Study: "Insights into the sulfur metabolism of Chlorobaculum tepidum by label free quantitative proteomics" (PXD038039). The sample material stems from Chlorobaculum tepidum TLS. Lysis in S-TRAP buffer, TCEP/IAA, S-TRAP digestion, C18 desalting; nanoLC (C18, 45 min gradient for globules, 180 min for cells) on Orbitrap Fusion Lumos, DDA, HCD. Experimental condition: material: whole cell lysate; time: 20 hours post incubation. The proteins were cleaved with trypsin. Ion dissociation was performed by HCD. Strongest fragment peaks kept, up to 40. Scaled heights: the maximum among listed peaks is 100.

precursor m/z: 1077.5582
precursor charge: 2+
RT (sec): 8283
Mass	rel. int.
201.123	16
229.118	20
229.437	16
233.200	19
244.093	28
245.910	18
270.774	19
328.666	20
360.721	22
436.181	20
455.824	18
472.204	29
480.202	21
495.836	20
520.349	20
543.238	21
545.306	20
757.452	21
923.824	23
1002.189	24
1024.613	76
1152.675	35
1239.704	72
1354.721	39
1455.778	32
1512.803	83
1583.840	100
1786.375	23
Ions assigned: 545.306 y(4); 757.452 y(6); 1024.613 y(9); 1152.675 y(11); 1239.704 y(12); 1354.721 y(13); 1455.778 y(14); 1512.803 y(15); 1583.840 y(16); 229.118 b(2); 472.204 b(4); 201.123 a(2); 244.093 int(EN)
Top hit: VEENVAGTDSGAPVAVLEQLR, 99%
Theoretical neutral mass: 2153.0964 Da; Mass error: +2.5 ppm; Share of listed intensity explained: 65%; Bonds covered: 11 of 20; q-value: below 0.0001; Source protein: DNA polymerase III subunit gamma/tau (dnaZX, Q8KCT6); Position in protein: 486-506; Organism: Chlorobaculum tepidum; Measured neutral mass: 2153.102 Da; Stretches of unproven order: V1-E2, E3-N4, G11-A12, P13-A15, V16-L17, E18-R21